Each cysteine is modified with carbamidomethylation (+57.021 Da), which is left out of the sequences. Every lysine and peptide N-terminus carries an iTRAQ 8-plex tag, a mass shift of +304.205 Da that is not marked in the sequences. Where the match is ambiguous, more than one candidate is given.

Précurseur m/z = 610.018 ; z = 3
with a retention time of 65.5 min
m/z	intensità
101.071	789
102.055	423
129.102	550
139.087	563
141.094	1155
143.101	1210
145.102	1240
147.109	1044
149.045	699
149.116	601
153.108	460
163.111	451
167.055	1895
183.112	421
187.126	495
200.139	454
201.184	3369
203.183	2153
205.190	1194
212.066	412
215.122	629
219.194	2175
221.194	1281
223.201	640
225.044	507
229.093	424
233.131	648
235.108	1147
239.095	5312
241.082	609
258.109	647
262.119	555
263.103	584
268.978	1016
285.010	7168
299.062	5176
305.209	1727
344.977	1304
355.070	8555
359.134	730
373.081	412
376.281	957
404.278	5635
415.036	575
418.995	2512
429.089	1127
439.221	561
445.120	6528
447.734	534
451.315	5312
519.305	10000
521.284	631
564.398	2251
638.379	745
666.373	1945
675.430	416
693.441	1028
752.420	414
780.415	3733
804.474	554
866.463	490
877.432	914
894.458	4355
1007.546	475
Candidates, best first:
- VDFNNLQELK 99%
Molecular formula: C68[13C]14H134N20[15N]2O24 | Calculated monoisotopic mass: 1827.0352 Da | Backbone bonds with an ion: 9 of 9
Identified fragments: immonium Q 101.071 | immonium E 102.055 | whole tag 305.209 | a1 376.281 | b1 404.278 | y1 451.315 | b2 519.305 | y2 564.398 | a3 638.379 | b3 666.373 | y3-H2O 675.430 | y3 693.441 | a4 752.420 | b4 780.415 | y4-NH3 804.474 | a5 866.463 | b5-NH3 877.432 | b5 894.458 | b6 1007.546

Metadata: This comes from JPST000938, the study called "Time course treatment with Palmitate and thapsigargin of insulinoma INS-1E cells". The sample derives from Rattus rattus. Protease for the digest: trypsin. Spectra were recorded on LTQ Orbitrap Velos using HCD fragmentation.